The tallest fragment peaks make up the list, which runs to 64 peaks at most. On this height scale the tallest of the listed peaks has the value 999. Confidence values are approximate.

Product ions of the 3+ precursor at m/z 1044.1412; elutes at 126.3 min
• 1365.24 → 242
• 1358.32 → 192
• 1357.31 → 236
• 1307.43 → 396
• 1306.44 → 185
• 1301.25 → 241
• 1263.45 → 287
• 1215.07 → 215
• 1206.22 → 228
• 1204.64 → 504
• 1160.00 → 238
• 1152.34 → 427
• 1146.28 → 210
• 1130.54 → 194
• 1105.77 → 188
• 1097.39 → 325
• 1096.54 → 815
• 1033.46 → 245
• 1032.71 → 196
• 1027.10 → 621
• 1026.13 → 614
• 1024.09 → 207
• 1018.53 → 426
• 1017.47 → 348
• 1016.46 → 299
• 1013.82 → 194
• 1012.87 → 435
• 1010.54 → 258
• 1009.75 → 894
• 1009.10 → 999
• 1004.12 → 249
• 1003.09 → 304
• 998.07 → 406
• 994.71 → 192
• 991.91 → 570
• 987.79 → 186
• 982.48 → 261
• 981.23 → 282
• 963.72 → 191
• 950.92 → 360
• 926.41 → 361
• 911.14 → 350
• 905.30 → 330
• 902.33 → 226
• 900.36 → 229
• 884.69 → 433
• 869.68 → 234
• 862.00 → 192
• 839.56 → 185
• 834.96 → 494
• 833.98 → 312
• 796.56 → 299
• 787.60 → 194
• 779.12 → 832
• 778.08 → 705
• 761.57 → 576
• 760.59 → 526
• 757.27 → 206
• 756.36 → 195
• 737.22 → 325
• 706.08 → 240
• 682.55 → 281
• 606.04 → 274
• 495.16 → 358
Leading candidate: (cam)-FYQFLNYLDGGSFGTGPIDEFVDAMNR
Reliability: very weak
Not ruled out: none
Measured neutral mass: 3129.402 Da
Labelled peaks:
- 1009.10: b18-H2O^2
- 1096.54: y9
- 761.57: y14^2
- 1204.64: b21-H2O^2
- 834.96: y15^2
- 884.69: b15^2
- 1097.39: y9 isotope
- 833.98: b14^2
- 1016.46: b7-NH3
- 796.56: b13-H2O^2
- 1263.45: b22^2
- 981.23: y8
- 682.55: y12^2
- 1033.46: b7
- 756.36: b5
- 1306.44: y11

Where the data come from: Sample: Pieris rapae rapae. Sample conditions: health: wild-caught adult male. Digestion: trypsin. Fragmentation: CID; instrument: Orbitrap Fusion Lumos. MS2 resolution: low (0.5 m/z tolerance).